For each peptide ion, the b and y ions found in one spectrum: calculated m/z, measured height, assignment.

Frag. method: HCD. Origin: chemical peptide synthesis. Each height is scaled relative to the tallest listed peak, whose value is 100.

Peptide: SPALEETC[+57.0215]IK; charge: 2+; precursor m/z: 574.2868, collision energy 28
147.113 / 9.0% (y1)
185.092 / 47.0% (b2)
256.129 / 76.0% (b3)
260.197 / 5.0% (y2)
369.213 / 18.0% (b4)
420.228 / 9.0% (y3)
446.726 / 3.0% (y7 2+)
482.244 / 2.0% (y8 2+)
498.256 / 8.0% (b5)
521.275 / 20.0% (y4)
530.771 / 84.0% (y9 2+)
627.298 / 3.0% (b6)
650.318 / 37.0% (y5)
728.346 / 2.0% (b7)
779.360 / 100.0% (y6)
888.377 / 2.0% (b8)
892.444 / 72.0% (y7)
963.482 / 74.0% (y8)
1001.461 / 1.0% (b9)
1060.534 / 3.0% (y9)

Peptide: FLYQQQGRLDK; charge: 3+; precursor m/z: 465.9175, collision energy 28
147.113 / 5.0% (y1)
261.160 / 19.0% (b2)
262.140 / 2.0% (y2)
375.224 / 1.0% (y3)
422.735 / 5.0% (y7 2+)
486.765 / 14.0% (y8 2+)
568.296 / 100.0% (y9 2+)
588.346 / 4.0% (y5)
624.838 / 22.0% (y10 2+)
716.405 / 4.0% (y6)
844.464 / 8.0% (y7)
972.522 / 1.0% (y8)

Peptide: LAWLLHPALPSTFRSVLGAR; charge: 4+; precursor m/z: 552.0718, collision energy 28
175.119 / 1.0% (y1)
185.128 / 17.0% (b2)
371.208 / 6.0% (b3)
397.560 / 4.0% (y11 3+)
484.292 / 2.0% (b4)
491.284 / 9.0% (y14 3+)
536.970 / 19.0% (y15 3+)
547.309 / 2.0% (y10 2+)
574.665 / 7.0% (y16 3+)
595.836 / 17.0% (y11 2+)
612.360 / 16.0% (y17 3+)
652.378 / 4.0% (y12 2+)
674.386 / 100.0% (y18 3+)
687.896 / 4.0% (y13 2+)
698.065 / 45.0% (y19 3+)
734.435 / 2.0% (b6)
736.423 / 98.0% (y14 2+)
804.952 / 15.0% (y15 2+)
831.488 / 2.0% (b7)
861.494 / 7.0% (y16 2+)
918.036 / 2.0% (y17 2+)